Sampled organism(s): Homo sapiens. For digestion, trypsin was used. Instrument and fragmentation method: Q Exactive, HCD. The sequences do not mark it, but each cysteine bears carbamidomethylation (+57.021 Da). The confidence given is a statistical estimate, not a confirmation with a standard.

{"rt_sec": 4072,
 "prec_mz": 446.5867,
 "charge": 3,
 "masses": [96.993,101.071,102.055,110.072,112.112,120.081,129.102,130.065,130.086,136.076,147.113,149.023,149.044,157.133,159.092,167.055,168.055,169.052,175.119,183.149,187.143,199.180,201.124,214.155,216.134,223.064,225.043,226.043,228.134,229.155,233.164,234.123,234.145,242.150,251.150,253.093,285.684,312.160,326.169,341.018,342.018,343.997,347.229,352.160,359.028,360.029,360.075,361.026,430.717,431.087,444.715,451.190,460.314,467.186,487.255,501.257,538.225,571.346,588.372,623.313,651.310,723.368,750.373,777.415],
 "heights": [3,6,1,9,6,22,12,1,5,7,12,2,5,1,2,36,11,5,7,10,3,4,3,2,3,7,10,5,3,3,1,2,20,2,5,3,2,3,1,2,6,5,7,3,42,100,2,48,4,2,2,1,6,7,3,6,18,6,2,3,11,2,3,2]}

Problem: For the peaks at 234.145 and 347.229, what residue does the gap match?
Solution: Peak-to-peak difference 113.084; matches leucine or isoleucine (L/I), residue mass 113.084.

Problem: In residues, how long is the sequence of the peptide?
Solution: It contains 12 residues.

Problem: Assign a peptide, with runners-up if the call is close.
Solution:
  DVHDALVQIISK | 99%

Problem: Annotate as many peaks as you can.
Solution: 147.113: y1 | 234.145: y2 | 347.229: y3 | 460.314: y4 | 588.372: y5 | 352.160: b3 | 467.186: b4 | 538.225: b5 | 651.310: b6 | 750.373: b7 | 129.102: y1-H2O | 130.086: y1-NH3 | 216.134: y2-H2O | 571.346: y5-NH3 | 285.684: y5-H2O(2+) | 430.717: b8-H2O(2+) | 487.255: b9-H2O(2+) | 623.313: a6 | 101.071: Imm-Q | 110.072: Imm-H

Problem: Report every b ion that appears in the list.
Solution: b3, b4, b5, b6 and b7.